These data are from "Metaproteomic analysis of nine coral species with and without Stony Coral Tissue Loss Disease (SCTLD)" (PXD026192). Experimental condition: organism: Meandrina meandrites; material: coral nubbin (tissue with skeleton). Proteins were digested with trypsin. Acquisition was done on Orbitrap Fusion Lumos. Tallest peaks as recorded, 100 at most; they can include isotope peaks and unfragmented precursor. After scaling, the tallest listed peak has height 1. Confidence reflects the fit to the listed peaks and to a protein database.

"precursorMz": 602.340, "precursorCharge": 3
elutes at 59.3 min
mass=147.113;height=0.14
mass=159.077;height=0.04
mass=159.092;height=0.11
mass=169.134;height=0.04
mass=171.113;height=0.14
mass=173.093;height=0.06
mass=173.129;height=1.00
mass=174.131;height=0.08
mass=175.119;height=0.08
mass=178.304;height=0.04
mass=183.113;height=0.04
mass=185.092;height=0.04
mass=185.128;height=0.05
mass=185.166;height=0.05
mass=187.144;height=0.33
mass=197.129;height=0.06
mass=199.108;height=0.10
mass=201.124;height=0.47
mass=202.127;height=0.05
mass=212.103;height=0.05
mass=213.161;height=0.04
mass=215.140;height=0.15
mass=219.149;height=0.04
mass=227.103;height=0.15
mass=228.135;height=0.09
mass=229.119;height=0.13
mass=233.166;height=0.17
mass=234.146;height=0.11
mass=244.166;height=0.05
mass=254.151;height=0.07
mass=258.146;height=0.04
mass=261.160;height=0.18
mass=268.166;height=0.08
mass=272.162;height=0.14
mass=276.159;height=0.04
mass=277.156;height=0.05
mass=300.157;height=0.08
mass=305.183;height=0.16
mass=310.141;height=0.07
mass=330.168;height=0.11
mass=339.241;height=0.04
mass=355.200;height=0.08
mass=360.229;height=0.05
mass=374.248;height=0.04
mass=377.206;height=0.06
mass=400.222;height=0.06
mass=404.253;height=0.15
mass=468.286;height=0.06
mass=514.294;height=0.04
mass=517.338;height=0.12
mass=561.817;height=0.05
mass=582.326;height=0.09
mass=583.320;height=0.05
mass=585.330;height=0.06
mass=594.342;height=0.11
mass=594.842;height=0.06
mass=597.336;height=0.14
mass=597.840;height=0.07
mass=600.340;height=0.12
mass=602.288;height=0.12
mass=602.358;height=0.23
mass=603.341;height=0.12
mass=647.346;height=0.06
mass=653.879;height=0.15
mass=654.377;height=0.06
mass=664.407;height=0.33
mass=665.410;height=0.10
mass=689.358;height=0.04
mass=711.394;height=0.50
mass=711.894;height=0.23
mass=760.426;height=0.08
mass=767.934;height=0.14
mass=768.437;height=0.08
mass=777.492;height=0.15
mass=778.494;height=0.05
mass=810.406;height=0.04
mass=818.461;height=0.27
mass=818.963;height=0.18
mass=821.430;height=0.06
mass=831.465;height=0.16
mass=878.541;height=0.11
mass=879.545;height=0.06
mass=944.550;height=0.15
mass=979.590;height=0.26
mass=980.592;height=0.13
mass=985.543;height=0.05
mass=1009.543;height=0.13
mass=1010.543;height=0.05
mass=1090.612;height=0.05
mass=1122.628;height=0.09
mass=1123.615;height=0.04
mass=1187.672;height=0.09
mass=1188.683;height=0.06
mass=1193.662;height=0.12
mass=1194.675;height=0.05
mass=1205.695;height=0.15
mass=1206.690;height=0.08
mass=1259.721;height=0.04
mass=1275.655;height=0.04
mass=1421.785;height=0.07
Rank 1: TVATLNPETTLFIVASK
Estimated probability: 99%
Backbone bonds with an ion: 12 of 16; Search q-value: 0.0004
Fragment assignments: 147.11 y1, 159.08 internal-AS, 171.11 internal-VA, 173.09 internal-AT, 173.13 a2, 174.13 a2 iso1, 183.11 b2-H2O, 185.17 internal-IV-CO, 187.14 internal-TL-CO, 197.13 internal-TL-H2O, 199.11 internal-PE-CO, 201.12 b2, 202.13 b2 iso1, 212.10 internal-NP, 213.16 internal-IV, 215.14 internal-TL, 227.10 internal-PE, 228.14 internal-LN, 233.17 internal-LF-CO, 234.15 y2, 244.17 a3, 254.15 b3-H2O, 258.15 internal-VAS, 261.16 internal-LF, 272.16 b3, 305.18 y3, 355.20 b4-H2O, 360.23 internal-FIV, 374.25 internal-LFI, 400.22 internal-ATLN, 404.25 y4, 468.29 b5-H2O, 517.34 y5, 582.33 b6-H2O, 594.34 y11-H2O²⁺, 594.84 y11-H2O²⁺ iso1, 600.34 b6, 664.41 y6, 665.41 y6 iso1, 689.36 internal-PETTLF, 777.49 y7, 778.49 y7 iso1, 878.54 y8, 879.55 y8 iso1, 979.59 y9, 980.59 y9 iso1, 1090.61 y10-H2O, 1123.62 b11-H2O, 1187.67 y11-H2O, 1188.68 y11-H2O iso1, 1205.70 y11, 1206.69 y11 iso1